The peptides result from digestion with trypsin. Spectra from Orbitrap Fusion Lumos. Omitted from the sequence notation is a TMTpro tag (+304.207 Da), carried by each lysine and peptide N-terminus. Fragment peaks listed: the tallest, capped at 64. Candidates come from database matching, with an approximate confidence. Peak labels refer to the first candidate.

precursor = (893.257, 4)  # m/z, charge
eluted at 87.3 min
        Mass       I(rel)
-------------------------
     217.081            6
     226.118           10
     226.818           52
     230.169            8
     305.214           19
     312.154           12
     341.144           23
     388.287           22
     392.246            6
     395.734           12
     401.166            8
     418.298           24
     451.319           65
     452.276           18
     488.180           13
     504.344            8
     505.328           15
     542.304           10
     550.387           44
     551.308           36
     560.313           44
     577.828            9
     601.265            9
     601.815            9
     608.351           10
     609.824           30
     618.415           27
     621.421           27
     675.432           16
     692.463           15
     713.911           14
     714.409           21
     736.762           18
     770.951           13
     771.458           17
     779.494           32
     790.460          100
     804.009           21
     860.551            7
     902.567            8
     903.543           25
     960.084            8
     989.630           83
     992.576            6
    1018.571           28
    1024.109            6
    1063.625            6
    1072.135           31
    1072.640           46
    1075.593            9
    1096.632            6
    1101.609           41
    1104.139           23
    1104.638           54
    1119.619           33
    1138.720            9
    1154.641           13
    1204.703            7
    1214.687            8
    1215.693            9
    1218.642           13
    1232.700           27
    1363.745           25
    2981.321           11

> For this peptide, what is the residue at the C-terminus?
That is lysine (K).

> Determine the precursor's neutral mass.
In daltons, 3568.999, from (m/z − 1.00728) × 4.

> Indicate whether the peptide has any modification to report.
Yes, this peptide carries oxidation on M14.

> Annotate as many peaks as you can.
mz,ion
451.319,y1
550.387,y2
621.421,y3
692.463,y4
779.494,y5
989.630,y7
804.009,y10^2+
860.551,y11^2+
1104.139,y15^2+
418.298,b1
505.328,b2
618.415,b3
675.432,b4
790.460,b5
903.543,b6
1018.571,b7
1119.619,b8
1232.700,b9
1363.745,b10
1072.135,y15-CH4SO^2+
1101.609,b8-H2O
1214.687,b9-H2O
1204.703,a9
217.081,internal DT
226.118,internal PQ
341.144,internal PQD
401.166,internal GDLD
488.180,internal PQDM[+15.9949]
504.344,internal AK
601.265,internal PQDM[+15.9949]I
305.214,intact tag
1072.640,y15-CH4SO^2+ iso1
1104.638,y15^2+ iso1
1215.693,b9-H2O iso1

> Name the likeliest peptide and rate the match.
LSLGDLDTLMPQDM[+15.9949]INAKPISAAVK
Confidence: secure

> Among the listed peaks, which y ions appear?
y1, y2, y3, y4, y5, y7, y10, y11 and y15.

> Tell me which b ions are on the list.
b1, b2, b3, b4, b5, b6, b7, b8, b9 and b10.